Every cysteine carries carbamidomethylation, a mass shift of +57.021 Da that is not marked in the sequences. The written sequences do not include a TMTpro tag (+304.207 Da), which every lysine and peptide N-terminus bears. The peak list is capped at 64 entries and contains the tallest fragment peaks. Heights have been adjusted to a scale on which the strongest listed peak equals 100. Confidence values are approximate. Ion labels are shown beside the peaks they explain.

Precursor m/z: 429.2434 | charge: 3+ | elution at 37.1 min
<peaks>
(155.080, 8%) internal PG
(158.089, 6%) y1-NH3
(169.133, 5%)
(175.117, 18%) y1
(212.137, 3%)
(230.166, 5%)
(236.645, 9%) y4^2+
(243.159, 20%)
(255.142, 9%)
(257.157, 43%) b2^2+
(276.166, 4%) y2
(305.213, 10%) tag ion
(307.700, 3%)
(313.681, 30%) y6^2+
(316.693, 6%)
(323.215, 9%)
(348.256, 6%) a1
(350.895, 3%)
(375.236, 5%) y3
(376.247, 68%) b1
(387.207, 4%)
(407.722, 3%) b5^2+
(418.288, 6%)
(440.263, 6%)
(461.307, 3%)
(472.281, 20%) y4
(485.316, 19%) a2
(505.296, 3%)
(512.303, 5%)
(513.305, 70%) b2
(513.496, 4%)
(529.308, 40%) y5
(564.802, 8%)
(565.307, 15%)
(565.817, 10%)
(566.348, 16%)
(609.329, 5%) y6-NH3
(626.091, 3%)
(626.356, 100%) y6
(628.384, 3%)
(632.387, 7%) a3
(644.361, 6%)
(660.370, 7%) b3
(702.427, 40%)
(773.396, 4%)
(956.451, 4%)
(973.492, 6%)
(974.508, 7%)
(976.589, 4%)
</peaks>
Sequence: AHFPGPVTR
Conf.: 0.99
Not ruled out: -
PTMs: only the fixed ones
Molecular formula: C53[13C]7H93N15[15N]2O14
Monoisotopic mass: 1284.7263 Da
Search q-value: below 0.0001
From protein: Immunity-related GTPase family Q protein (IRGQ, Q8WZA9)
Order not shown by the fragments: none

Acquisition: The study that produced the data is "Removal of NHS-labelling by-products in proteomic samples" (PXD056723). Species listed for the study: Homo sapiens and Bos taurus. The sample: strain: Expi293; material: cell line tryptic peptides; treatment: Tris quench. Digestion enzyme: trypsin. Instrument: Orbitrap Ascend, HCD.